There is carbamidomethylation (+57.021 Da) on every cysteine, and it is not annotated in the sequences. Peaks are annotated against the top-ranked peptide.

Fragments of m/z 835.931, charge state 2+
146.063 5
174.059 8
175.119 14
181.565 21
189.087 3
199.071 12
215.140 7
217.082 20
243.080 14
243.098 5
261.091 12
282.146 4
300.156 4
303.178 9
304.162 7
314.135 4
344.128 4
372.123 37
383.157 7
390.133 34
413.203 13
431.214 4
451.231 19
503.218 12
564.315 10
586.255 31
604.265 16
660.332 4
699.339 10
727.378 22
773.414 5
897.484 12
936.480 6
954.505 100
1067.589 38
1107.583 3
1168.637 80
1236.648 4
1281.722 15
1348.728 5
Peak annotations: y1+ 175.119, y2+ 304.162, y3+ 451.231, y4+ 564.315, y5+ 727.378, y6+ 897.484, y7+ 954.505, y8+ 1067.589, y9+ 1168.637, y10+ 1281.722, b1+ 174.059, b2+ 261.091, b3+ 390.133, b4+ 503.218, b5+ 604.265, b2-H2O+ 243.080, b3-H2O+ 372.123, b5-H2O+ 586.255, b6-H2O+ 699.339, a1+ 146.063, int(SE-CO) 189.087, int(SE-H2O) 199.071, int(IT) 215.140, int(SE) 217.082, int(SEIT) 431.214
Sequence: [Acetyl]-MSEITLGK[Acetyl]YLFER [99%]
Molecular formula: C76H119N17O23S
Monoisotopic mass: 1669.8385 Da
Intensity explained: 85%
Bond coverage: 12 of 12
Stretches of unproven order: none

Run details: Sample: Saccharomyces cerevisiae. Conditions of this sample: material: cells; medium: medium lacking leucine and uracil. The sample was digested using trypsin. MS/MS on Orbitrap Eclipse, fragmentation by HCD.